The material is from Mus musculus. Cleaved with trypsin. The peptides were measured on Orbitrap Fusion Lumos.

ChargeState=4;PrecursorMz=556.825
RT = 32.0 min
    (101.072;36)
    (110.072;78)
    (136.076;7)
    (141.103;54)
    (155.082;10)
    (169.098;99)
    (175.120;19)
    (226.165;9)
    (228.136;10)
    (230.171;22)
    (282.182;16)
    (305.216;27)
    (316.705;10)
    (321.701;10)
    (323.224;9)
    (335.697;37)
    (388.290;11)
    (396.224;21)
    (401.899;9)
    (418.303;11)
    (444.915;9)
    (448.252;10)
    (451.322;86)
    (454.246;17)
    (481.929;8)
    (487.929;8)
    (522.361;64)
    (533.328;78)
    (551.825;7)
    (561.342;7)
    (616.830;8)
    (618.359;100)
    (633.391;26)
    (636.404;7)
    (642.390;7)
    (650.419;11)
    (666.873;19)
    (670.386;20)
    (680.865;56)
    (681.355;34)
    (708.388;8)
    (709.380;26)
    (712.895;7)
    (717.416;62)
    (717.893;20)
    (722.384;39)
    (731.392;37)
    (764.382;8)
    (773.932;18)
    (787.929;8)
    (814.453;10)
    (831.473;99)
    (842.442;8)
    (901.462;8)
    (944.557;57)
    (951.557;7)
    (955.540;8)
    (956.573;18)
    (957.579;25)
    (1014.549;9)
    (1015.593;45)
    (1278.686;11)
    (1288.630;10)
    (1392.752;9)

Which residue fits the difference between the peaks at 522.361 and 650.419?
Gap: 128.058 | Match: glutamine (Q) | Residue mass: 128.059

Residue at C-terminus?
Lysine, K.

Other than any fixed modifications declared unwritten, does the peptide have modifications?
Yes, the peptide has a TMTpro tag on the N-terminus and a TMTpro tag on K13.

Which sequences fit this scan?
(tmtpro)-IDHIYREETLQAK(tmtpro)
Match confidence: near certain

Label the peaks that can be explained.
451.322 is y(1) +K(tmtpro); 226.165 is y(1) 2+; 522.361 is y(2) +A; 650.419 is y(3) +Q; 418.303 is b(1) +(tmtpro)-I; 533.328 is b(2) +D; 670.386 is b(3) +H; 335.697 is b(3) 2+; 551.825 is b(6) 2+ +IYR; 680.865 is b(8) 2+ +EE; 454.246 is b(8) 3+; 731.392 is b(9) 2+ +T; 487.929 is b(9) 3+; 787.929 is b(10) 2+ +L; 633.391 is y(3)-NH3; 712.895 is y(9)-NH3 2+; 722.384 is b(9)-H2O 2+; 642.390 is a(3); 101.072 is immonium Q; 110.072 is immonium H; 136.076 is immonium Y; 305.216 is tag ion

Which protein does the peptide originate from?
Nitric oxide synthase 1 (Nos1, Q9Z0J4), residues 1288 to 1300.

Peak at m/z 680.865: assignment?
The ion b(8) 2+ gives the peak at m/z 680.865; it corresponds to the first 8 residues (IDHIYREE), charge 2+.

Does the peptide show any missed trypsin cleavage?
1 skipped, after R6.

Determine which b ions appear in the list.
b1, b2, b3, b6, b8, b9 and b10.